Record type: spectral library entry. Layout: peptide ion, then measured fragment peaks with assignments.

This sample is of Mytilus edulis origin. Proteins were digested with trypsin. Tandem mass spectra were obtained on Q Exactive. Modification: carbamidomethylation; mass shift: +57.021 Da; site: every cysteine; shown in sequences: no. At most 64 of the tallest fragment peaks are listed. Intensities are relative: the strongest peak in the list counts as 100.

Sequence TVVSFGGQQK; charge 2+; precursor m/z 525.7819
<peaks>
74.0605, 13 [a1]
84.0445, 14 [imm Q-NH3]
84.0810, 15 [imm K-NH3]
86.0965, 47
87.0554, 5
88.0394, 5
101.0710, 18 [imm Q]
102.0548, 8
104.0527, 16
110.0713, 6
120.0806, 12 [imm F]
128.1072, 3
129.0654, 3
129.1019, 21 [y1-H2O]
136.0752, 27
143.0810, 6
145.0970, 18
147.1119, 10 [y1]
158.0916, 5
169.1329, 2
171.0762, 6
173.0917, 10
173.1279, 100 [a2]
175.1184, 11
183.1121, 3 [b2-H2O]
187.1068, 6
188.1018, 9
198.0866, 9
201.1228, 45 [b2]
216.0973, 11
229.1170, 6
240.1329, 3
243.1076, 3 [internal GGQ]
247.0741, 5
257.1599, 8 [y2-H2O]
258.1444, 10 [y2-NH3]
275.1709, 8 [y2]
283.1740, 3
311.1702, 5
362.1801, 5
363.1887, 3
372.2231, 31
379.2077, 9
477.2212, 5
484.2482, 9
508.2485, 5
517.2724, 16 [y5]
576.2767, 2
595.2809, 26
622.3619, 7
640.2896, 5
647.3096, 3 [y6-NH3]
664.3389, 13 [y6]
666.3869, 5
705.3246, 6
706.3120, 7
719.3159, 5
723.3367, 22
734.3437, 2 [y7-NH3]
751.3699, 29 [y7]
833.4192, 3 [y8-NH3]
836.4219, 21
850.4361, 26 [y8]
947.4548, 3
</peaks>
Chance of being right: 99%

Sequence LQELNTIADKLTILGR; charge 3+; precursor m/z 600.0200
<peaks>
129.1018, 17
131.1174, 26
136.0752, 20
173.1279, 10
175.1183, 20 [y1]
187.1071, 9
187.1432, 10 [internal TI-CO]
197.1276, 10 [internal TI-H2O]
199.1072, 8
201.1228, 12
208.0958, 11
215.1010, 15
215.1378, 21 [internal TI]
216.0970, 13 [internal NT]
225.1227, 18 [b2-NH3]
227.1009, 9
232.1398, 11 [y2]
242.1489, 24 [b2]
258.1066, 9 [internal QE]
270.1071, 8
274.1863, 13
311.1702, 12 [internal LNT-H2O]
329.1801, 10 [internal LNT]
339.1650, 8
345.2230, 14 [y3]
371.1921, 12 [b3]
422.2043, 9
440.2118, 16
458.3072, 15 [y4]
518.2843, 12
518.7830, 12
548.3530, 10
551.2457, 11
559.3539, 50 [y5]
656.3356, 11
658.3920, 10
672.4387, 41 [y6]
694.3853, 9
695.4115, 14
714.4284, 11 [y13 2+]
778.9498, 18 [y14 2+]
779.4556, 23 [y14 2+ iso1]
800.5323, 40 [y7]
809.4656, 35
834.4728, 11 [y15-NH3 2+]
834.9683, 14 [y15-NH3 2+ iso1]
880.4457, 20
881.4512, 25
915.5580, 42 [y8]
938.5070, 28
986.5956, 100 [y9]
994.5402, 10
1035.5575, 11
1036.5621, 14
1080.5585, 9
1081.5685, 19
1099.6831, 27 [y10]
1181.6099, 10
1182.6096, 17
1200.7205, 14 [y11]
1201.7312, 16 [y11 iso1]
1311.6548, 19
1314.7527, 10
1315.7559, 12
</peaks>
Chance of being right: 99%

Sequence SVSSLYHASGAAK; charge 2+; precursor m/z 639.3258
<peaks>
110.0707, 14 [imm H]
114.0908, 7
129.1018, 39 [y1-H2O]
130.0858, 27 [y1-NH3]
136.0750, 6 [imm Y]
147.1120, 38 [y1]
155.1169, 6
159.1121, 100 [a2]
182.1280, 16
183.1118, 28
187.1069, 36 [b2]
200.1384, 31 [y2-H2O]
209.1018, 5 [internal HA]
210.1224, 6
211.1065, 6
218.1489, 48 [y2]
228.1334, 6
230.0759, 11
270.1433, 10
274.1382, 5 [b3]
298.1375, 6
315.1650, 5
317.1073, 6
321.1698, 5 [y7 2+]
325.1491, 9
332.1905, 6
343.1595, 9 [b4-H2O]
346.2082, 5 [y4]
377.1096, 5
401.0695, 11
402.7010, 9 [y8 2+]
420.2076, 6
424.1906, 5
433.2386, 17 [y5]
456.2427, 6 [b5-H2O]
492.2227, 15
504.2754, 26 [y6]
546.2748, 14 [y11 2+]
588.2704, 7
603.2537, 7
606.7472, 9
607.2479, 10
620.2780, 6
621.2833, 6
629.7923, 6
630.2982, 8
641.3333, 37 [y7]
659.3073, 10
733.3635, 5
787.3105, 6
793.2913, 6
804.3950, 30 [y8]
834.3840, 8
847.4012, 5
874.4049, 7
900.3784, 5
917.4798, 11 [y9]
945.4497, 7
995.3502, 20
1004.5128, 12 [y10]
1049.4675, 14
1059.3492, 6
1073.5258, 5 [y11-H2O]
1091.5428, 36 [y11]
</peaks>
Chance of being right: 99%

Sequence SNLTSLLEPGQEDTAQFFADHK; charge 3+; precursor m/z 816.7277
<peaks>
173.1275, 17 [internal SL-CO]
183.1484, 13
185.0551, 12 [b2-NH3]
186.0870, 7 [internal GQ]
201.1230, 22 [internal SL]
202.0816, 99 [b2]
211.1434, 22
215.1385, 15 [internal LT]
219.1154, 25
243.1329, 11 [internal LE]
266.1581, 16 [y2-H2O]
270.1442, 12
283.1389, 27 [internal PGQ]
284.1706, 44 [y2]
302.1700, 12 [internal LTS]
315.1638, 29 [b3]
324.2269, 28
381.1784, 7
394.1696, 6
399.1945, 18 [y3]
409.3170, 11
412.1813, 14 [internal EPGQ]
415.2560, 7 [internal LTSL]
416.2126, 11 [b4]
437.3103, 7
470.2360, 19 [y4]
527.2066, 25 [internal PGQED]
581.2939, 13
599.3023, 7 [b6-NH3]
610.2504, 7
617.3076, 25 [y5]
746.3478, 7 [y6-H2O]
764.3710, 36 [y6]
786.8530, 11 [y14-H2O 2+]
787.3595, 17 [y14-NH3 2+]
795.8624, 78 [y14 2+]
796.3619, 100 [y14 2+ iso1]
808.9409, 6
827.3522, 13
849.4097, 12
851.3798, 14 [y15-H2O 2+]
875.4008, 11 [y7-NH3]
892.4277, 18 [y7]
938.4488, 16
963.4596, 24 [y8]
1064.5057, 38 [y9]
1067.4994, 30 [y19 2+]
1158.6027, 7
1162.5281, 6 [y10-NH3]
1179.5339, 32 [y10]
1180.5725, 57
1290.5659, 7 [y11-H2O]
1291.5692, 11 [y11-NH3]
1292.6011, 11
1293.6494, 21
1307.5410, 29
1308.5675, 44 [y11]
1386.7170, 22
1406.7656, 12
1493.6736, 13 [y13]
1572.6855, 6 [y14-H2O]
1573.7236, 13
1590.7057, 68 [y14]
1591.7156, 75 [y14 iso1]
</peaks>
Chance of being right: 99%

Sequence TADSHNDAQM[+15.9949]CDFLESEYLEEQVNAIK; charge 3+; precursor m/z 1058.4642
<peaks>
243.1339, 23 [internal LE]
258.1467, 12
293.0760, 10
378.5539, 14
445.2755, 24 [y4]
511.7254, 14
672.3979, 18 [y6]
681.7361, 24 [b12 2+]
741.2833, 47 [b7]
801.4471, 16 [y7]
812.3151, 30 [b8]
866.4216, 24
907.3820, 21
930.4852, 86 [y8]
940.3784, 28 [b9]
1021.4872, 19
1043.5621, 57 [y9]
1076.4954, 19
1118.5638, 72
1205.5854, 30
1206.6248, 100 [y10]
1352.6561, 27
1362.4788, 27 [b12]
1376.6987, 20
1422.6847, 88 [y12]
1439.8075, 23
1441.7961, 20
1446.6987, 18
1509.5413, 24 [b13]
1514.6317, 19
1551.7723, 44 [y13]
1587.7358, 20
1616.9261, 24
1716.8127, 21
2572.3789, 21
</peaks>
Chance of being right: 99%